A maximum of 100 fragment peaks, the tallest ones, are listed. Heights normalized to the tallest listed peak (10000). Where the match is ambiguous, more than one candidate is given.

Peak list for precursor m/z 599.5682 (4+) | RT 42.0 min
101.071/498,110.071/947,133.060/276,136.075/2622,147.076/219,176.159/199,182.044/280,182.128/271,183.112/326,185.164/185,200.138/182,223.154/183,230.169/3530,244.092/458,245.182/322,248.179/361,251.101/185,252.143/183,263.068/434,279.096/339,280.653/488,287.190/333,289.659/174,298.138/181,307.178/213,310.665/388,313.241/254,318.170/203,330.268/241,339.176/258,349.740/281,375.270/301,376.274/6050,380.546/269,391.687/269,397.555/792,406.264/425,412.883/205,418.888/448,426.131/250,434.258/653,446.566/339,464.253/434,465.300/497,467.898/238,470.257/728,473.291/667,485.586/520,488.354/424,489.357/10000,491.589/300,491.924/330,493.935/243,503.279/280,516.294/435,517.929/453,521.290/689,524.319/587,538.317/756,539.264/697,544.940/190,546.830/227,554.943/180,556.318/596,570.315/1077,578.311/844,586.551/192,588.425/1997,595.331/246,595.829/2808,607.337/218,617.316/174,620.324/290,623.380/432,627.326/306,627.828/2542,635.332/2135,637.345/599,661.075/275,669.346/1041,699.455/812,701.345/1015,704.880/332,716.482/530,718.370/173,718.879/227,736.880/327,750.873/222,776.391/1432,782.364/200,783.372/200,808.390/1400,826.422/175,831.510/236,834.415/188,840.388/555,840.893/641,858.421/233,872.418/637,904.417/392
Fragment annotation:
376.274	y1 +K[+229.1629]
489.357	y2 +L
245.182	y2 2+
588.425	y3 +V
716.482	y4 +Q
831.510	y5 +D
287.190	b1 +[+229.1629]-G
434.258	b2 +F
521.290	b3 +S
578.311	b4 +G
635.332	b5 +G
782.364	b6 +M[+15.9949]
570.315	b7 2+ +K[+229.1629]
627.828	b8 2+ +D
701.345	b9 2+ +M[+15.9949]
840.388	b11 2+ +YD
904.417	b12 2+ +Q
699.455	y4-NH3
503.279	b3-H2O
617.316	b5-H2O
718.370	b6-CH4SO
406.264	a2
607.337	a5
244.092	int(DQ)
251.101	int(YD-CO)
263.068	int(DM[+15.9949])
279.096	int(YD)
426.131	int(DM[+15.9949]Y)
473.291	int(K[+229.1629]D)
620.324	int(M[+15.9949]K[+229.1629]D)
101.071	imm(Q)
136.075	imm(Y)
230.169	intact tag
783.372	b6 isotope
840.893	b11 2+ isotope
Ranking: {"[+229.1629]-GFSGGM[+15.9949]K[+229.1629]DM[+15.9949]YDQVLK[+229.1629]": "very strong"}
Modified residues: a TMT 6/10/11-plex tag on the N-terminus, oxidation on M6, a TMT 6/10/11-plex tag on K7, oxidation on M9 and a TMT 6/10/11-plex tag on K15
Monoisotopic mass: 2394.2532 Da
Error: -4.0 ppm
Explained intensity: 60%
Bonds covered: 14 of 14
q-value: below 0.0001
Stretches of unproven order: none

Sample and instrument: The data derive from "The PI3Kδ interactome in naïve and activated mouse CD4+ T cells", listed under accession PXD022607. The sample is from Mus musculus. Sample conditions: material: CD4+ T cell blasts; extract: streptavidin affinity purification; mixed: p110δ-AviTag vs control pull-down, unstimulated vs TCR-stimulated. Proteins were subjected to digestion with trypsin. Mass spectrometer: Q Exactive Plus. Fragmentation method: HCD.